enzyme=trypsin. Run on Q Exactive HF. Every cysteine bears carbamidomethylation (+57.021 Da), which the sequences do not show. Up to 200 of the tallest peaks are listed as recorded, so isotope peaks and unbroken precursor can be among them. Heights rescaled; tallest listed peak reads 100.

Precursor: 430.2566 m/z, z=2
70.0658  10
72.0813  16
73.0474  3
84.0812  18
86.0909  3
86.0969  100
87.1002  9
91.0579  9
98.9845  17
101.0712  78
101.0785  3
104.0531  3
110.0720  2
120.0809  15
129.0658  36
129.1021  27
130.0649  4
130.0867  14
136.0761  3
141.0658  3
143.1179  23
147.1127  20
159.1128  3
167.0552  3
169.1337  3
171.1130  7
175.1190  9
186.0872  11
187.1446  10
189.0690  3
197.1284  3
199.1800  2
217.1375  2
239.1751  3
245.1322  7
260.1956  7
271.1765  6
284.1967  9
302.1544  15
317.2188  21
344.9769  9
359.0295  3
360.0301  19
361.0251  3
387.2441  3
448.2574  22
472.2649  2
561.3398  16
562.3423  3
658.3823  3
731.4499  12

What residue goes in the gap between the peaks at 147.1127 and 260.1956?
gap=113.0829; residue=leucine or isoleucine (L/I); residue mass=113.0841

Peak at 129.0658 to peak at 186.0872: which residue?
The separation is 57.0214, consistent with glycine (G) at residue mass 57.0215.

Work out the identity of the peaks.
147.11 = y1 | 260.20 = y2 | 317.22 = y3 | 448.26 = y4 | 561.34 = y5 | 731.45 = y7 | 129.07 = b2 | 186.09 = b3 | 129.10 = y1-H2O | 130.09 = y1-NH3 | 101.07 = a2 | 143.12 = internal GL-CO | 171.11 = internal GL | 189.07 = internal MG | 217.14 = internal LM-CO | 245.13 = internal LM | 284.20 = internal GLL | 302.15 = internal LMG | 84.08 = imm(K-NH3) | 86.10 = imm(L/I) | 104.05 = imm(M) | 87.10 = imm(L/I) M+1 | 562.34 = y5 M+1

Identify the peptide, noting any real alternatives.
GAGLLMGLK
Estimated probability: 0.99
Lower-ranked matches: n/a

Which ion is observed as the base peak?
That's imm(L/I) at m/z 86.0969, in other words the immonium ion of leucine or isoleucine.